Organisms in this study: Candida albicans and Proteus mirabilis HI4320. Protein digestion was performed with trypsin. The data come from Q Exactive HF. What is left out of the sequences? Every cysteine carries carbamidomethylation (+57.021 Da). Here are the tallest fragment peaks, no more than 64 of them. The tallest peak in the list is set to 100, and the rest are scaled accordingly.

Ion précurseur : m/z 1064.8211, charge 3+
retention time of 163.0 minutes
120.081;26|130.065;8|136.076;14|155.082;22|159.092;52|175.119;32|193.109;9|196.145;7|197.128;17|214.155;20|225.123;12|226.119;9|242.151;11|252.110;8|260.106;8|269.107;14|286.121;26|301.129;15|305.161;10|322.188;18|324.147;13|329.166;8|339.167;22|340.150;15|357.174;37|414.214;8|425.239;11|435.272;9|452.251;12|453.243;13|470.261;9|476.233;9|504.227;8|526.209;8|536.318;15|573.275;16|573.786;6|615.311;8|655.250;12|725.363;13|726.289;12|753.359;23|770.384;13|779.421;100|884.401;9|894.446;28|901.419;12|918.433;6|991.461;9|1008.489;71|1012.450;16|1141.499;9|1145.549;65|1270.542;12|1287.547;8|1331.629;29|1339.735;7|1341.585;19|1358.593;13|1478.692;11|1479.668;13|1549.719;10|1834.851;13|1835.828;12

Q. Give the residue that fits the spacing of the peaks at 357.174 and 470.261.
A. The step is 113.087; leucine or isoleucine (L/I) has residue mass 113.084 and matches it.

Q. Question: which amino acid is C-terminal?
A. Arginine, i.e. R.

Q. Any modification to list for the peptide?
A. None.

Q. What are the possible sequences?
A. QLDLYHMQEEAPGMAFWHNDGWTIFR - 99%

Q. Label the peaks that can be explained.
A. {"120.081": "Imm-F", "136.076": "Imm-Y", "155.082": "internal-PG", "159.092": "Imm-W", "175.119": "y1", "214.155": "a2", "225.123": "b2-NH3", "226.119": "internal-APG", "242.151": "b2", "252.110": "internal-HN", "260.106": "internal-MQ", "269.107": "internal-HM", "286.121": "internal-PGM", "301.129": "internal-YH", "305.161": "y2-NH3", "322.188": "y2", "324.147": "internal-WH", "339.167": "b3-H2O", "340.150": "b3-NH3", "357.174": "b3", "414.214": "internal-LYH", "435.272": "y3", "452.251": "b4-H2O", "470.261": "b4", "504.227": "internal-PGMAF", "526.209": "internal-HMQE", "536.318": "y4", "573.275": "y9 2+", "615.311": "b5-H2O", "753.359": "b6-NH3", "770.384": "b6", "779.421": "y6", "884.401": "b7-NH3", "894.446": "y7", "901.419": "b7", "991.461": "y8-NH3", "1008.489": "y8", "1012.450": "b8-NH3", "1141.499": "b9-NH3", "1145.549": "y9", "1270.542": "b10-NH3", "1331.629": "y10", "1341.585": "b11-NH3", "1358.593": "b11", "1478.692": "y11", "1549.719": "y12", "1834.851": "y15"}